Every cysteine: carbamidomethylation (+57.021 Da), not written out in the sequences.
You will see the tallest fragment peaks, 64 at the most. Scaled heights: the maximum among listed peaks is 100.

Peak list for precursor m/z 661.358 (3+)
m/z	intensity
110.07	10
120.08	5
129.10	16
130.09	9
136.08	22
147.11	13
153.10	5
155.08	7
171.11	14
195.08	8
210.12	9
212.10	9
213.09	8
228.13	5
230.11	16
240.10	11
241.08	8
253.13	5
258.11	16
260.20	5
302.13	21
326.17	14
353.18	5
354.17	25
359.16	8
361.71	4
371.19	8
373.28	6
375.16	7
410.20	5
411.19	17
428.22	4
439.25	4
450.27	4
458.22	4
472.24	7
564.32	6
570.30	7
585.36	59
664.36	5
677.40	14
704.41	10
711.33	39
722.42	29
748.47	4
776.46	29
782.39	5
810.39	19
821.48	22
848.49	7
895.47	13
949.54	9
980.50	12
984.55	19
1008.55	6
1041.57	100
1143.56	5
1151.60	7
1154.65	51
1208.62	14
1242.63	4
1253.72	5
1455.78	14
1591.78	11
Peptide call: QELGVSDVLGYVHPDLLK
Probability: 0.99
Chemical formula: C90H144N22O28 | Theoretical neutral mass: 1981.0520 Da | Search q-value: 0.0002 | Observed mass: 1981.052 Da | Stretches of unproven order: Q1-E2, S6-D7, P14-D15
Assigned peaks: 1041.57 y9 | 585.36 y5 | 1154.65 y10 | 711.33 b7-H2O | 722.42 y6 | 354.17 b3-NH3 | 821.48 y7 | 136.08 Y immonium | 302.13 internal-VSD | 984.55 y8 | 810.39 b8-H2O | 411.19 b4-NH3 | 258.11 b2 | 230.11 a2 | 129.10 y1-H2O | 326.17 internal-PDL | 171.11 internal-LG | 1455.78 y13 | 147.11 y1 | 980.50 b10-H2O | 240.10 b2-H2O | 1591.78 b15-H2O | 704.41 y6-H2O | 110.07 H immonium | 130.09 y1-NH3 | 213.09 internal-PD | 371.19 b3 | 359.16 internal-GVSD | 241.08 b2-NH3 | 373.28 y3 | 1253.72 y11 | 410.20 b4-H2O | 260.20 y2 | 353.18 b3-H2O | 1143.56 b11-H2O | 361.71 y6++ | 428.22 b4 | 439.25 internal-PDLL | 1242.63 b12-H2O

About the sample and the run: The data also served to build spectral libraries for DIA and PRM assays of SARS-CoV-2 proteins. Digested with trypsin. Run on Orbitrap Fusion Lumos.